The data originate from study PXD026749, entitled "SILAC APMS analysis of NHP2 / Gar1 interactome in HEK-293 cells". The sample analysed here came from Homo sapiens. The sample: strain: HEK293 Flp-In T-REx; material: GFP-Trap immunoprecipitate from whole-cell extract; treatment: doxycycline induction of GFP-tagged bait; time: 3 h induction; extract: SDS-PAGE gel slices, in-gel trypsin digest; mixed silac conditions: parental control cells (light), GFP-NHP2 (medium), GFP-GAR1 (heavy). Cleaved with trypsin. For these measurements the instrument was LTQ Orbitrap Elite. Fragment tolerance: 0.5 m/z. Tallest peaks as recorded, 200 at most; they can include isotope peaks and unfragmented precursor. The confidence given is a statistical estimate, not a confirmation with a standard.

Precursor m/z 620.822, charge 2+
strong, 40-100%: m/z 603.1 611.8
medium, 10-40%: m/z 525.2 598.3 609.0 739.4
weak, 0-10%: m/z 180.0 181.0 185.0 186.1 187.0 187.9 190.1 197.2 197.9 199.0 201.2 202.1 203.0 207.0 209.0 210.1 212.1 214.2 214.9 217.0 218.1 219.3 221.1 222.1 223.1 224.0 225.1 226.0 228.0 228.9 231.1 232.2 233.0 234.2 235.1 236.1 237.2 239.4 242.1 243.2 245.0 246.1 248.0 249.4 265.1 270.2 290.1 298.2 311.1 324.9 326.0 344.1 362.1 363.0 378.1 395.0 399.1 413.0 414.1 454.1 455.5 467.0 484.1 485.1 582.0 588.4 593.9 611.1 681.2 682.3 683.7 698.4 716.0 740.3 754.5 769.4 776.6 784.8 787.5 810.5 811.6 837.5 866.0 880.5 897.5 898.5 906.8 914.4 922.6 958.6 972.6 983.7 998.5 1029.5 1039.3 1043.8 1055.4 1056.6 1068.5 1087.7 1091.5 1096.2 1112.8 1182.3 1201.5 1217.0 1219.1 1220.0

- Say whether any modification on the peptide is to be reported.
  Yep: a heavy SILAC label on K13.

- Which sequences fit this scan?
  ANGTSALTAQNGK(+8.01) (0.99)

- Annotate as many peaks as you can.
  b4	344.1
b5-H2O	413.0
b5-NH3	414.1
y4	454.1
b6-H2O	484.1
b6-NH3	485.1
y5	525.2
b7-NH3	598.3
prec-H2O²⁺	611.8
b8-H2O	698.4
y7	739.4
y7 isotope	740.3
b9-H2O	769.4
b9	787.5
y8	810.5
y8 isotope	811.6
y10	998.5
y11	1055.4
y11 isotope	1056.6

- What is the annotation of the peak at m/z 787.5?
  That peak, m/z 787.5, is b9: the first 9 residues (ANGTSALTA), charge 1+.

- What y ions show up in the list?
  y4, y5, y7, y8, y10 and y11.

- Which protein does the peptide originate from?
  Nucleolar and coiled-body phosphoprotein 1 (NOLC1, Q14978), residues 546 to 558.

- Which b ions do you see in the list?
  b4 and b9.